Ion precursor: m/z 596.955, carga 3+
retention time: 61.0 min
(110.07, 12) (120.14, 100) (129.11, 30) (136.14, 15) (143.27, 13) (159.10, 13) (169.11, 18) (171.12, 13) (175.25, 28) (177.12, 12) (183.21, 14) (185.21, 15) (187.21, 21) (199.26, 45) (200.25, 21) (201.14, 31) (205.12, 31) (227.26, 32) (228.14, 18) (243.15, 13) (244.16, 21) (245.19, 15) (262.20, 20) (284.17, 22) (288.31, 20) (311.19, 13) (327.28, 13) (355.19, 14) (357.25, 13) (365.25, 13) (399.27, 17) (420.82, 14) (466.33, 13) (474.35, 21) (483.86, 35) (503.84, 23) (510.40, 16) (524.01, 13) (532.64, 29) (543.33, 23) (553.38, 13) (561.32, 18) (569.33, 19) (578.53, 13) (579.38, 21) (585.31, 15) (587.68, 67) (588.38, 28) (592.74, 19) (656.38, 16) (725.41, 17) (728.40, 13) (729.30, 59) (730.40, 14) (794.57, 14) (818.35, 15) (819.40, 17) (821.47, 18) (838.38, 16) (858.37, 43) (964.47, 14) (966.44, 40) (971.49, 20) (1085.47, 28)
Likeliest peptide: FGEGTIVNLEGSGEHSR
Match confidence: firm
Molecular formula: C75H117N23O28
Calculated mass: 1787.8438 Da
Intensity explained: 37%
Backbone bonds with an ion: 12 of 16
Precursor neutral mass: 1787.843 Da
Labelled peaks:
m/z 110.07: imm H
m/z 120.14: imm F
m/z 175.25: y1
m/z 177.12: a2
m/z 205.12: b2
m/z 244.16: y2-H2O
m/z 262.20: y2
m/z 365.25: y7^2+
m/z 399.27: y3
m/z 466.33: b9^2+
m/z 543.33: y10^2+
m/z 585.31: y5
m/z 592.74: y11^2+
m/z 728.40: y14^2+
m/z 729.30: y7
m/z 730.40: y7 isotope
m/z 818.35: b8
m/z 821.47: y16^2+
m/z 858.37: y8
m/z 971.49: y9
m/z 1085.47: y10

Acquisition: The sample: organism: Salmonella enterica serovar Typhimurium; material: cells; medium: M9CA medium with glucose. The digesting enzyme was trypsin. Run on Orbitrap Fusion Lumos. Fragment masses are of low resolution, good to about 0.5 m/z.